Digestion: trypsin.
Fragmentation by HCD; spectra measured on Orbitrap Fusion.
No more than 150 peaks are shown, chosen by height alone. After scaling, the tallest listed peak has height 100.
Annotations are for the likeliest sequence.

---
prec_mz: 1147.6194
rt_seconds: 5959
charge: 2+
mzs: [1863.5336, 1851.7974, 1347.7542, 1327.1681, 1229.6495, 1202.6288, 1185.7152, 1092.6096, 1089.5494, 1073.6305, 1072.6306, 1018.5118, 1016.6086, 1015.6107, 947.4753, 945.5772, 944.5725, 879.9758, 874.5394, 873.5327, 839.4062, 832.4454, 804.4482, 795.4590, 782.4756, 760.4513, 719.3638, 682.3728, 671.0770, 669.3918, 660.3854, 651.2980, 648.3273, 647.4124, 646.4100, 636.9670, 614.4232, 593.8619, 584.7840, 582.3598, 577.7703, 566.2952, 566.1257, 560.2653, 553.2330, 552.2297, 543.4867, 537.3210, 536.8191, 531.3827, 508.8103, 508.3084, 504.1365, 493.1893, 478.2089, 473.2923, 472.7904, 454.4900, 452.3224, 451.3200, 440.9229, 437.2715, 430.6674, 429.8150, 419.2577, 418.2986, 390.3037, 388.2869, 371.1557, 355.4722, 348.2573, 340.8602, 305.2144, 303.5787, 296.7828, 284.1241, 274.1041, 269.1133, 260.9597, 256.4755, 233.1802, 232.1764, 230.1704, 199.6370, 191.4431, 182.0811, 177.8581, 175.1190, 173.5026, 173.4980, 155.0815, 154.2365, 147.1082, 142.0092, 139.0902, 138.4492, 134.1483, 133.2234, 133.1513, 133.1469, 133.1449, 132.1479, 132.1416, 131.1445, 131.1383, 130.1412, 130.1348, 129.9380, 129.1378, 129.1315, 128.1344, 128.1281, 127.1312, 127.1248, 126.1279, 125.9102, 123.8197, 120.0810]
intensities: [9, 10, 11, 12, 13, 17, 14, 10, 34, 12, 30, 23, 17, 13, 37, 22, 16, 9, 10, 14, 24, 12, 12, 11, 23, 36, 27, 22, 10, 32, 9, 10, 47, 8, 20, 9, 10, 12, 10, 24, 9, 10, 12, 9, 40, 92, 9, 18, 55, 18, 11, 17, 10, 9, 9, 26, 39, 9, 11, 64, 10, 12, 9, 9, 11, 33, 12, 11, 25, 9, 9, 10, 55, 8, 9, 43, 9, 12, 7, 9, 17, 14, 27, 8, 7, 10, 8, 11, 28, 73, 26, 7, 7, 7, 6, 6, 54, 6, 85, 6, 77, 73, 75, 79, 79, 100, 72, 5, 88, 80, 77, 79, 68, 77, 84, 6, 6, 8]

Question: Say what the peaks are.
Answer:
y1 +K[TMTpro]	451.3200
y2 +M	582.3598
y3 +S	669.3918
y4 +L	782.4756
y6 +FY	1092.6096
y9 +AAL	1347.7542
b1 +[TMTpro]-N	419.2577
b3 +ND	648.3273
b4 +A	719.3638
b5 +L	832.4454
b6 +D	947.4753
b7 +A	1018.5118
b8 +A	1089.5494
b9 +L	1202.6288
a5	804.4482
imm. F	120.0810
tag ion	305.2144
tag reporter	126.1279
tag reporter	127.1248
tag reporter	127.1312
tag reporter	128.1281
tag reporter	128.1344
tag reporter	129.1315
tag reporter	129.1378
tag reporter	130.1348
tag reporter	130.1412
tag reporter	131.1383
tag reporter	131.1445
tag reporter	132.1416
tag reporter	132.1479
tag reporter	133.1449
tag reporter	133.1469
tag reporter	133.1513
tag reporter	134.1483
y1 13C	452.3224

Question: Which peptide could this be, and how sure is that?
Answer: [TMTpro]-NNDALDAALFYLSMK[TMTpro] [very strong, 99%]

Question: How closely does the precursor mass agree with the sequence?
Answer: Calc. m/z 1147.6210, error -1.4 ppm.